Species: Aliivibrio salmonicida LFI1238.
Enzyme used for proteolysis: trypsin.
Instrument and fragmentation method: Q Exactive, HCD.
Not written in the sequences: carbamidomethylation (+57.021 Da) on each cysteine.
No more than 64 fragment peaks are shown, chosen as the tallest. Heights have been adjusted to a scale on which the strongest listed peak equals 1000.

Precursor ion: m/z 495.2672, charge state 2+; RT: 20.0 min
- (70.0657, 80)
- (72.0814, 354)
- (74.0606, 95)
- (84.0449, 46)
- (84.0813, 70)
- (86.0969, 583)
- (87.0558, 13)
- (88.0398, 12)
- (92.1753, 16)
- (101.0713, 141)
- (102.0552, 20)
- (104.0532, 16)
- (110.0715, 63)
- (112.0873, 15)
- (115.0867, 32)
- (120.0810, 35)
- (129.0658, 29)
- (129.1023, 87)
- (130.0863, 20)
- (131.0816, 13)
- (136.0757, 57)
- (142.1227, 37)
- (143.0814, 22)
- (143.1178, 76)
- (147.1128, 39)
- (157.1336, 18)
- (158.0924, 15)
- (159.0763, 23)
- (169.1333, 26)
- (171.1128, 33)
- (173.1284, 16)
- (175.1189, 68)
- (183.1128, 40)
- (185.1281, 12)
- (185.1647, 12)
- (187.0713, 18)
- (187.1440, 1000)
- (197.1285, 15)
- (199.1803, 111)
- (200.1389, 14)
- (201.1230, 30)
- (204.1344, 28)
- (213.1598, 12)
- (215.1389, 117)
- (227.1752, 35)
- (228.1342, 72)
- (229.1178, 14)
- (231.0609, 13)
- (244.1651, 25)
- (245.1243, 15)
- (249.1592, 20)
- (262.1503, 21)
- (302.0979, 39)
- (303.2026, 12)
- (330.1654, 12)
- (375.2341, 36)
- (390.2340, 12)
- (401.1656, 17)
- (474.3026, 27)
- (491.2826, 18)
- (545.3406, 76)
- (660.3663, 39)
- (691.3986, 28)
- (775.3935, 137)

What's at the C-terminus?
Arginine, symbol R.

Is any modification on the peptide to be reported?
No, none.

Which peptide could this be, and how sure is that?
TIDDAVISR
Probability: 99%
Close rivals: nothing close

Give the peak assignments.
[(72.0814, "imm(V)"), (74.0606, "a1"), (86.0969, "imm(L/I)"), (88.0398, "imm(D)"), (112.0873, "imm(R-NH3)"), (143.1178, "int. AV-CO"), (158.0924, "y1-NH3"), (159.0763, "int. DA-CO"), (171.1128, "int. AV"), (173.1284, "int. IS-CO"), (175.1189, "y1"), (183.1128, "int. IS-H2O"), (185.1647, "int. VI-CO"), (187.0713, "int. DA"), (187.1440, "a2"), (197.1285, "b2-H2O"), (201.1230, "int. IS"), (213.1598, "int. VI"), (215.1389, "b2"), (229.1178, "int. ID"), (231.0609, "int. DD"), (245.1243, "y2-NH3"), (262.1503, "y2"), (302.0979, "int. DDA"), (330.1654, "b3"), (375.2341, "y3"), (401.1656, "int. DDAV"), (474.3026, "y4"), (545.3406, "y5"), (660.3663, "y6"), (775.3935, "y7")]
Probably co-isolated: GAVASLTSVGK/2 at m/z 495.29, with b2 129.0658, y1 147.1128, y2 204.1344, b3 228.1342, y3 303.2026, y4 390.2340, y5 491.2826, y7 691.3986